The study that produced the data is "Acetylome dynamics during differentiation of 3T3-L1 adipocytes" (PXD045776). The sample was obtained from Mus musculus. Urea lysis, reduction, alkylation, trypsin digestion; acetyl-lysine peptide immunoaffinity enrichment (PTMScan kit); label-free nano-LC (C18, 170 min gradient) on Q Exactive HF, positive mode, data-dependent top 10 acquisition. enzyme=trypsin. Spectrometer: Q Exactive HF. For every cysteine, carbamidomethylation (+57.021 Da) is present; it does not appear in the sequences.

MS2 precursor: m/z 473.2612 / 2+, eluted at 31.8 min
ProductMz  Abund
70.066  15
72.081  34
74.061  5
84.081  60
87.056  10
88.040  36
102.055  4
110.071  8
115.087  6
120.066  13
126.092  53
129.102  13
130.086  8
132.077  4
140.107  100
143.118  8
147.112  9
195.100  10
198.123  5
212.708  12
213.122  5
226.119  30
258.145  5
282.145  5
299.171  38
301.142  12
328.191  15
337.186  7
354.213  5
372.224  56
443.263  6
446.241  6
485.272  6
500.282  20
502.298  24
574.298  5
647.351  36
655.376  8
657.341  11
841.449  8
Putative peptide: NK[Propionyl]FGAPQK
Match confidence: good, 90%
Elemental formula: C43H68N12O12; Theoretical neutral mass: 944.5080 Da; Error: -0.1 ppm; Explained intensity: 45%; Bond coverage: 5 of 7; Stretches of unproven order: N1-K2, P6-Q7
Assigned peaks:
- immonium K-NH3, 84.08
- y3, 372.22
- b2, 299.17
- y6, 647.35
- int(GAP), 226.12
- y5, 500.28
- immonium P, 70.07
- y1-H2O, 129.10
- a1, 87.06
- y1, 147.11
- y1-NH3, 130.09
- y4, 443.26
- b3, 446.24
- y3-H2O, 354.21
- b2-NH3, 282.15
- b5, 574.30
- y2-NH3, 258.15